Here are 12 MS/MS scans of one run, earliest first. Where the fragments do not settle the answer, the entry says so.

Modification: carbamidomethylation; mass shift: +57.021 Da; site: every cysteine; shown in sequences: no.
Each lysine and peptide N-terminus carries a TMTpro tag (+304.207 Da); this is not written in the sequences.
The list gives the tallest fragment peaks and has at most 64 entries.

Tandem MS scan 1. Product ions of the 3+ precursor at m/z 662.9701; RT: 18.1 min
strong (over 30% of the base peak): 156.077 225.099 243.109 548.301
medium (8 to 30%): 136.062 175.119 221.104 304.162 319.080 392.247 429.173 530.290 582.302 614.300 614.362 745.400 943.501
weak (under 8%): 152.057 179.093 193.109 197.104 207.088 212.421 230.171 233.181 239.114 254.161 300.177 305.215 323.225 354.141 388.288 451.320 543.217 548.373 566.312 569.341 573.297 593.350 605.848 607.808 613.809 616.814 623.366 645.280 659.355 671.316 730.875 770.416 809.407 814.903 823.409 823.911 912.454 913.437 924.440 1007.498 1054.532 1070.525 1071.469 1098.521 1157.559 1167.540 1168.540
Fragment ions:
156.077 → y_1
243.109 → y_2
429.173 → y_4
543.217 → y_5
392.247 → b_1
566.312 → b_3
582.302 → b_9 2+
225.099 → y_2-H2O
354.141 → y_3-H2O
548.301 → b_3-H2O
573.297 → b_9-H2O 2+
616.814 → b_10-H3PO4 2+
823.409 → b_14-H3PO4 2+
254.161 → int PR
305.215 → whole tag
823.911 → b_14-H3PO4 2+ 13C
Best candidate: SSSPRGEASS[Phospho]LNGESH as its M+1 isotope (confidence 0.50); or SSSPRGEAS[Phospho]SLNGESH as its M+1 isotope (confidence 0.35); or SSS[Phospho]PRGEASSLNGESH as its M+1 isotope (confidence 0.05)
Protein: YY1-associated factor 2 (Yaf2, Q99LW6)

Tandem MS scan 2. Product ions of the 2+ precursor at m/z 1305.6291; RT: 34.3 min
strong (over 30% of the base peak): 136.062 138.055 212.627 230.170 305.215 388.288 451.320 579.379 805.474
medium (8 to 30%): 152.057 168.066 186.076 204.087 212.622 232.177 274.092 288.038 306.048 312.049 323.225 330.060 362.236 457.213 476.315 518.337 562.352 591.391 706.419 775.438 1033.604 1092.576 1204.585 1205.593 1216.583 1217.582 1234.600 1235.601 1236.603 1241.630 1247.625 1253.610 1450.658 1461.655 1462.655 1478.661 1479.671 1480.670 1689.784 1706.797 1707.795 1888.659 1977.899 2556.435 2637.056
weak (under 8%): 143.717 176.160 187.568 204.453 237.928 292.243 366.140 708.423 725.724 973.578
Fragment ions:
451.320 → y_1
579.379 → y_2
708.423 → y_3
805.474 → y_4
362.236 → b_1
518.337 → b_2
706.419 → b_4
562.352 → y_2-NH3
775.438 → b_5-H3PO4
1234.600 → b_9-H3PO4
1478.661 → b_11-H3PO4
591.391 → a_3
305.215 → whole tag
1235.601 → b_9-H3PO4 13C
1236.603 → b_9-H3PO4 13C2
1479.671 → b_11-H3PO4 13C
1480.670 → b_11-H3PO4 13C2
Best candidate: GRTSS[Phospho]TNEDEDLNPEQK as its M+2 isotope (confidence 0.70); or GRTSST[Phospho]NEDEDLNPEQK as its M+2 isotope (confidence 0.20)
Protein: Transcription factor 12 (Tcf12, Q61286)

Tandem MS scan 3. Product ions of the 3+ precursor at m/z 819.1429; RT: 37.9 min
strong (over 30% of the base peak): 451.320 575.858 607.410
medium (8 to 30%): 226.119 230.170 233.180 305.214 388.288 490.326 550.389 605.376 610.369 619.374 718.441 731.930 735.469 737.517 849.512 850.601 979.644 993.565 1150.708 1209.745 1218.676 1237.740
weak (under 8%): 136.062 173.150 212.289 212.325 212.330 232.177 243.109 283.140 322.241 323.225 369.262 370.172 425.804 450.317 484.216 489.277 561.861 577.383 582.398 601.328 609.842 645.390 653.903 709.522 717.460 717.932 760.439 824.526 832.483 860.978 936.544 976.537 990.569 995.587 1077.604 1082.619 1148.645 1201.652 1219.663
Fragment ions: no assignments
Best candidate: unidentified

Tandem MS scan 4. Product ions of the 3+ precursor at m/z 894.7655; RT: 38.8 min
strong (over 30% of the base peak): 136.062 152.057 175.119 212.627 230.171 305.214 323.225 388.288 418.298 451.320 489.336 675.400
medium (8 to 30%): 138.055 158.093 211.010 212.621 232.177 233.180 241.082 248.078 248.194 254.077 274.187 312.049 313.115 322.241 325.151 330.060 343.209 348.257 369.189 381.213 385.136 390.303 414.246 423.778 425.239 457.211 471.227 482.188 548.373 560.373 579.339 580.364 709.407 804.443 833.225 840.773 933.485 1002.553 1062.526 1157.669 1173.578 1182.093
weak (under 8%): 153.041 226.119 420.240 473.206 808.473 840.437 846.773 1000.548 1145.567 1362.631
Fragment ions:
175.119 → y_1
274.187 → y_2
418.298 → b_1
489.336 → b_2
560.373 → b_3
675.400 → b_4
804.443 → b_5
933.485 → b_6
1062.526 → b_7
1362.631 → b_10
158.093 → y_1-NH3
343.209 → y_3-H3PO4
414.246 → y_4-H3PO4
423.778 → y_5-H3PO4 2+
390.303 → a_1
305.214 → whole tag
Best candidate: LAADEEENADNNM[Oxidation]KAS[Phospho]VR as its M+1 isotope (confidence 0.98)
Monoisotopic mass: 2680.2661 Da; Bond coverage: 10 of 17; Protein: Transferrin receptor protein 1 (Tfrc, Q62351)

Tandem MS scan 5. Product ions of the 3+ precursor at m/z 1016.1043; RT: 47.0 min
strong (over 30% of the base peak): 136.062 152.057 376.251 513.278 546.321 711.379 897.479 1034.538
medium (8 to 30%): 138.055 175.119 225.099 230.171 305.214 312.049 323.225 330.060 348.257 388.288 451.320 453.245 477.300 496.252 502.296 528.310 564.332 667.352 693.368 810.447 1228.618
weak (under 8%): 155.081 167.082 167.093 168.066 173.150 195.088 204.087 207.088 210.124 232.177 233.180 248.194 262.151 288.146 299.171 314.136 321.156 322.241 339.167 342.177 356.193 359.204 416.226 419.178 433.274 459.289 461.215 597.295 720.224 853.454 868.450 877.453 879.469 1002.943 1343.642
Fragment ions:
175.119 → y_1
262.151 → y_2
359.204 → y_3
416.226 → y_4
513.278 → y_5
711.379 → y_7
356.193 → y_7 2+
810.447 → y_8
897.479 → y_9
1034.538 → y_10
1228.618 → y_12
1343.642 → y_13
376.251 → b_1
477.300 → b_2
564.332 → b_3
342.177 → y_3-NH3
496.252 → y_5-NH3
597.295 → y_6-NH3
693.368 → y_7-H2O
879.469 → y_9-H2O
459.289 → b_2-H2O
546.321 → b_3-H2O
348.257 → a_1
155.081 → int PG
167.093 → int GH-CO
195.088 → int GH
207.088 → int HS-H2O
225.099 → int HS
339.167 → int PGPS
419.178 → int GHHS
305.214 → whole tag
Best candidate: ATSPS[Phospho]S[Phospho]SVSGDFDDGHHSVPTPGPSR as its M+1 isotope (confidence 0.15); or ATS[Phospho]PSSS[Phospho]VSGDFDDGHHSVPTPGPSR as its M+1 isotope (confidence 0.10); or ATSPS[Phospho]SS[Phospho]VSGDFDDGHHSVPTPGPSR as its M+1 isotope (confidence 0.10); or ATS[Phospho]PSS[Phospho]SVSGDFDDGHHSVPTPGPSR as its M+1 isotope (confidence 0.10); or something else (confidence 0.55)

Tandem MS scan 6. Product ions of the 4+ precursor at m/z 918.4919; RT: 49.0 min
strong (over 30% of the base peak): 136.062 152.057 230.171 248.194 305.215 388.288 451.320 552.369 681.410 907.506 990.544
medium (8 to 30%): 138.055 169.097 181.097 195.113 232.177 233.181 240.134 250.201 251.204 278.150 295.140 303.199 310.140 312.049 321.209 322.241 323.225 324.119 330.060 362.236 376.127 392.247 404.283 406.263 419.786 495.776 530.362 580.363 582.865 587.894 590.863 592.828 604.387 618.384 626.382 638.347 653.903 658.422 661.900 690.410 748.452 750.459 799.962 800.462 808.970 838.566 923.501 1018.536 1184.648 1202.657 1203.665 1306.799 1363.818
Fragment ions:
451.320 → y_1
750.459 → y_4
404.283 → b_1
582.865 → b_5 2+
800.462 → b_9 2+
305.215 → whole tag
Best candidate: VGDRKNYASASLSEFLSEEVEAEVK as its M+1 isotope (confidence 0.40); or VGDRKN[Deamidated]YASASLSEFLSEEVEAEVK (confidence 0.05); or something else (confidence 0.55)

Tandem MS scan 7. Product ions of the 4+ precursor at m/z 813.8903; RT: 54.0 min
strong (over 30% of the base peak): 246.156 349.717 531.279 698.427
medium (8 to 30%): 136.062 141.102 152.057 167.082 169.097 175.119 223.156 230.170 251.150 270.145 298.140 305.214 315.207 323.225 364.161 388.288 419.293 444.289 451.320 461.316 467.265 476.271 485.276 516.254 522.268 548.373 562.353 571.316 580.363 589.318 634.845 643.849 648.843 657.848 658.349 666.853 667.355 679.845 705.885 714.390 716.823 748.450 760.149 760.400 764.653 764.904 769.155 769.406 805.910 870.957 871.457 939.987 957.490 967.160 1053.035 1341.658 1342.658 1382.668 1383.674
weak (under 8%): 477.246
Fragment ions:
175.119 → y_1
246.156 → y_2
522.268 → y_4
531.279 → y_9 2+
679.845 → y_12 2+
461.316 → b_1
315.207 → b_3 2+
957.490 → y_8-NH3
1341.658 → y_12-NH3
698.427 → b_4-H3PO4
349.717 → b_4-H3PO4 2+
485.276 → b_7-H3PO4 2+
666.853 → b_10-H3PO4 2+
298.140 → int PAE
364.161 → int PEH
477.246 → int PEHL
305.214 → whole tag
667.355 → b_10-H3PO4 2+ 13C
1342.658 → y_12-NH3 13C
Best candidate: RPAS[Phospho]PSSPEHLPAT[Phospho]PAESPAQRFEAR as its M+2 isotope (confidence 0.60); or RPAS[Phospho]PSS[Phospho]PEHLPATPAESPAQRFEAR as its M+2 isotope (confidence 0.20); or RPAS[Phospho]PS[Phospho]SPEHLPATPAESPAQRFEAR as its M+2 isotope (confidence 0.05); or something else (confidence 0.15)
Protein: Sin3 histone deacetylase corepressor complex component SDS3 (Suds3, Q8BR65)

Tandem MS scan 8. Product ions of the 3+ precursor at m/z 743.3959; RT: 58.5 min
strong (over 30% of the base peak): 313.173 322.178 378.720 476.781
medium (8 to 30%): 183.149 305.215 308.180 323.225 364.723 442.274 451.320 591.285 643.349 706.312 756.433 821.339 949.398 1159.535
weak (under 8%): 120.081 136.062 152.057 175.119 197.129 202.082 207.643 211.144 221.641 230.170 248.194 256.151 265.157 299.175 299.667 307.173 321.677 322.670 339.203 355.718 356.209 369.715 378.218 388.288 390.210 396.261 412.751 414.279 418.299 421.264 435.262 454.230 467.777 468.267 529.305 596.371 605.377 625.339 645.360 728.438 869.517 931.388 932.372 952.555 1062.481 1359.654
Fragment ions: no assignments
Best candidate: none found

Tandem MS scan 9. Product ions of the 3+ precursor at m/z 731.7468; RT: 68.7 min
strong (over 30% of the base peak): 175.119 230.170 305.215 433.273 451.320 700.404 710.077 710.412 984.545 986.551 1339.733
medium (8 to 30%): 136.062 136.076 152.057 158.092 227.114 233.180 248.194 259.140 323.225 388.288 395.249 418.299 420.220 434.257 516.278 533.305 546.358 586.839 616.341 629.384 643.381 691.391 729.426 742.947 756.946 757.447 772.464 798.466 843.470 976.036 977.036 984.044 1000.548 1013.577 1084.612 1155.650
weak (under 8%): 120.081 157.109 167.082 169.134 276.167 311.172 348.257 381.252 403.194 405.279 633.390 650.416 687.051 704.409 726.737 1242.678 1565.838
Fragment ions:
175.119 → y_1
433.273 → b_1
546.358 → b_2
633.390 → b_3
395.249 → b_4 2+
586.839 → b_9 2+
643.381 → b_10 2+
700.404 → b_11 2+
756.946 → b_12 2+
157.109 → y_1-H2O
158.092 → y_1-NH3
772.464 → b_4-NH3
1155.650 → b_9-NH3
691.391 → b_11-H2O 2+
405.279 → a_1
305.215 → whole tag
757.447 → b_12 2+ 13C
Best candidate: QISRPSAAGINLM[Oxidation]IGSVR as its M+3 isotope (confidence 0.75); or QISRPSAAGIN[Deamidated]LM[Oxidation]IGSVR as its M+2 isotope (confidence 0.15)
Protein: ATP-dependent RNA helicase A (Dhx9, O70133)

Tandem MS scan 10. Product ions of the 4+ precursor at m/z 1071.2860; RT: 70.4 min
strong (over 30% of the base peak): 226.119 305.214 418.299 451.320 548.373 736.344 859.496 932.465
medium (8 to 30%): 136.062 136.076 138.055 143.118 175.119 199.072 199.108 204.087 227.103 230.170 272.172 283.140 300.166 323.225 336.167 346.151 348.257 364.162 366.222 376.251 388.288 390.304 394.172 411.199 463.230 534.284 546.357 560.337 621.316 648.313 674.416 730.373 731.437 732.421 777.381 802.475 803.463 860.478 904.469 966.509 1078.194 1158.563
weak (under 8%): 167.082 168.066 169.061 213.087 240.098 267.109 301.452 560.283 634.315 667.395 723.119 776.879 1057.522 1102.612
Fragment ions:
451.320 → y_1
667.395 → y_3
966.509 → y_6
534.284 → b_2
621.316 → b_3
736.344 → b_4
932.465 → b_6
1158.563 → b_8
648.313 → b_9 2+
904.469 → a_6
346.151 → int PEH-H2O
364.162 → int PEH
463.230 → int VPEH
560.283 → int PVPEH
305.214 → whole tag
Best candidate: NDSDPVPEHVPAELPEEKTES[Phospho]PTQPSDTDK as its M+1 isotope (confidence 0.70); or NDSDPVPEHVPAELPEEKTESPT[Phospho]QPSDTDK as its M+1 isotope (confidence 0.10); or NDSDPVPEHVPAELPEEKT[Phospho]ESPTQPSDTDK as its M+1 isotope (confidence 0.10)
Protein: U3 small nucleolar RNA-associated protein 15 homolog (Utp15, Q8C7V3)

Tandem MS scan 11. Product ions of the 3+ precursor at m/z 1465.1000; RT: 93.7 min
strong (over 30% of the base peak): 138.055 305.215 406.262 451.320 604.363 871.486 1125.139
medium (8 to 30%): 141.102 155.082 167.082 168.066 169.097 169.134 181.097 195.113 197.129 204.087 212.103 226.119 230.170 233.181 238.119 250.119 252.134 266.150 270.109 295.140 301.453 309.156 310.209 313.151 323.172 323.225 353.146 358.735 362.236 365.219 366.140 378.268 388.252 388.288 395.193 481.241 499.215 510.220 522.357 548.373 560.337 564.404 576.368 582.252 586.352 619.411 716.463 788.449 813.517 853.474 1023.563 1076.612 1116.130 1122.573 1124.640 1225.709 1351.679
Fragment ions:
451.320 → y_1
564.404 → y_2
1023.563 → y_6
1124.640 → y_15 2+
406.262 → b_1
604.363 → b_3
788.449 → b_5
1116.130 → y_15-NH3 2+
586.352 → b_3-H2O
871.486 → b_6-H3PO4
378.268 → a_1
576.368 → a_3
266.150 → int PAP
270.109 → int PGD
295.140 → int PNT-H2O
313.151 → int PNT
365.219 → int PAPV
395.193 → int PPAE
481.241 → int PNTPA
499.215 → int PGDTQ
510.220 → int PPAED
305.215 → whole tag
1125.139 → y_15 2+ 13C
Best candidate: TPTPST[Phospho]PGDTQPNTPAPVPPAEDGIKIEENSLK as its M+2 isotope (confidence 0.40); or TPTPST[Phospho]PGDTQPN[Deamidated]TPAPVPPAEDGIKIEENSLK as its M+1 isotope (confidence 0.30); or TPTPST[Phospho]PGDTQ[Deamidated]PNTPAPVPPAEDGIKIEENSLK as its M+1 isotope (confidence 0.10); or something else (confidence 0.20)

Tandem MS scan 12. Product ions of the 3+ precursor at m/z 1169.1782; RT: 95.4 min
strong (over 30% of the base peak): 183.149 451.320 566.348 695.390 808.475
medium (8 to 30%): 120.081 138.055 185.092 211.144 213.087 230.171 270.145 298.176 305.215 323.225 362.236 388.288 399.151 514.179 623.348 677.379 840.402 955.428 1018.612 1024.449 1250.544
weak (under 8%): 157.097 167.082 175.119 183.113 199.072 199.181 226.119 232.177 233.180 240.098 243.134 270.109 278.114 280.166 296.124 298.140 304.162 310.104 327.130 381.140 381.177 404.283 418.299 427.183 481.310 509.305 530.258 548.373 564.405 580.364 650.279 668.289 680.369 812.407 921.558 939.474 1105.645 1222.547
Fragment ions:
451.320 → y_1
566.348 → y_2
695.390 → y_3
808.475 → y_4
921.558 → y_5
1018.612 → y_6
1105.645 → y_7
362.236 → b_1
509.305 → b_2
623.348 → b_3
680.369 → b_4
840.402 → b_5
955.428 → b_6
677.379 → y_3-H2O
1024.449 → b_7-H3PO4
1250.544 → b_9-H3PO4
481.310 → a_2
812.407 → a_5
157.097 → int SP-CO
167.082 → int SP-H2O
183.149 → int PL-CO
185.092 → int SP
211.144 → int PL
213.087 → int PD
243.134 → int LE
270.109 → int PDG
280.166 → int SPL-H2O
298.176 → int SPL
399.151 → int EPDG
514.179 → int PDGED
120.081 → imm. F
305.215 → whole tag
Best candidate: GFNGCDS[Phospho]PEPDGEDS[Phospho]LEQSPLLEDK as its M+2 isotope (confidence 0.80); or GFNGCDS[Phospho]PEPDGEDSLEQS[Phospho]PLLEDK as its M+2 isotope (confidence 0.15)
Protein: Myocyte-specific enhancer factor 2D (Mef2d, Q63943)

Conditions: The sample derives from Mus musculus. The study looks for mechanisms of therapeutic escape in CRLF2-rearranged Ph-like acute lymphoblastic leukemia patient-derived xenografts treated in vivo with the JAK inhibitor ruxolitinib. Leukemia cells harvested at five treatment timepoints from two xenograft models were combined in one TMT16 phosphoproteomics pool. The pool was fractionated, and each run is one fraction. Sample conditions: run type: fraction series; material: leukemia cells from xenograft; health: CRLF2-rearranged Ph-like B-cell acute lymphoblastic leukemia; treatment: ruxolitinib in vivo; extract: TiO2 phosphopeptide enrichment; mixed channels: ruxolitinib 0, 3, 7, 28, 56 days in two xenograft models; fraction: 11. Cleavage enzyme: trypsin. The instrument was Q Exactive HF, and the fragmentation method was HCD.